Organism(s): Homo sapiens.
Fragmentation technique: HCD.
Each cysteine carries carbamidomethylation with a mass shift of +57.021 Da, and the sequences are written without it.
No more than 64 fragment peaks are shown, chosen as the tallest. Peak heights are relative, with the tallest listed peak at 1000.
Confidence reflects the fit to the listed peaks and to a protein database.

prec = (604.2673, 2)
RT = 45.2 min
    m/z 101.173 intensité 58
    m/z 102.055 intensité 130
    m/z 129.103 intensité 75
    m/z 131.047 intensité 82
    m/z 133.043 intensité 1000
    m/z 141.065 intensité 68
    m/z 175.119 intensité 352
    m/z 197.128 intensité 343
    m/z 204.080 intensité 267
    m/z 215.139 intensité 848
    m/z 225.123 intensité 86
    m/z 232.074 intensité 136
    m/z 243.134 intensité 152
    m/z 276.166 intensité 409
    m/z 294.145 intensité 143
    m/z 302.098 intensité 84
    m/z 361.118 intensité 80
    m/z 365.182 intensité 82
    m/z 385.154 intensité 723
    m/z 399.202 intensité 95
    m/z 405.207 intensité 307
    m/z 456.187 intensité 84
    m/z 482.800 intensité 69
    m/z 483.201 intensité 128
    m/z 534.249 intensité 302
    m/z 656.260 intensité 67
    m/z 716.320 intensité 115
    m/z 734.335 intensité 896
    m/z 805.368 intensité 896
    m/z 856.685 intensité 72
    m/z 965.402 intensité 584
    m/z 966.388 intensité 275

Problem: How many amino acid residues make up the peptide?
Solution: Peptide length = 10 residues.

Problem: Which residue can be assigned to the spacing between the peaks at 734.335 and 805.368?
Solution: The separation is 71.033, consistent with alanine (A) at residue mass 71.037.

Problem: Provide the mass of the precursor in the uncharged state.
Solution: Applying (m/z − 1.00728) × 2 yields 1206.520 Da.

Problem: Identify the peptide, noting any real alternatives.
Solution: ELCAEAEETR
Confidence: 0.99

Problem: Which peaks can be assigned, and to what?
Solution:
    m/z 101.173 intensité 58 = n/a
    m/z 102.055 intensité 130 = a1
    m/z 129.103 intensité 75 = n/a
    m/z 131.047 intensité 82 = n/a
    m/z 133.043 intensité 1000 = imm. C(cam)
    m/z 141.065 intensité 68 = n/a
    m/z 175.119 intensité 352 = y1
    m/z 197.128 intensité 343 = n/a
    m/z 204.080 intensité 267 = internal CA-CO
    m/z 215.139 intensité 848 = a2
    m/z 225.123 intensité 86 = b2-H2O
    m/z 232.074 intensité 136 = internal CA
    m/z 243.134 intensité 152 = b2
    m/z 276.166 intensité 409 = y2
    m/z 294.145 intensité 143 = y5-H2O++
    m/z 302.098 intensité 84 = n/a
    m/z 361.118 intensité 80 = internal CAE
    m/z 365.182 intensité 82 = n/a
    m/z 385.154 intensité 723 = b3-H2O
    m/z 399.202 intensité 95 = n/a
    m/z 405.207 intensité 307 = y3
    m/z 456.187 intensité 84 = b4-H2O
    m/z 482.800 intensité 69 = n/a
    m/z 483.201 intensité 128 = y8++
    m/z 534.249 intensité 302 = y4
    m/z 656.260 intensité 67 = b6-H2O
    m/z 716.320 intensité 115 = y6-H2O
    m/z 734.335 intensité 896 = y6
    m/z 805.368 intensité 896 = y7
    m/z 856.685 intensité 72 = n/a
    m/z 965.402 intensité 584 = y8
    m/z 966.388 intensité 275 = n/a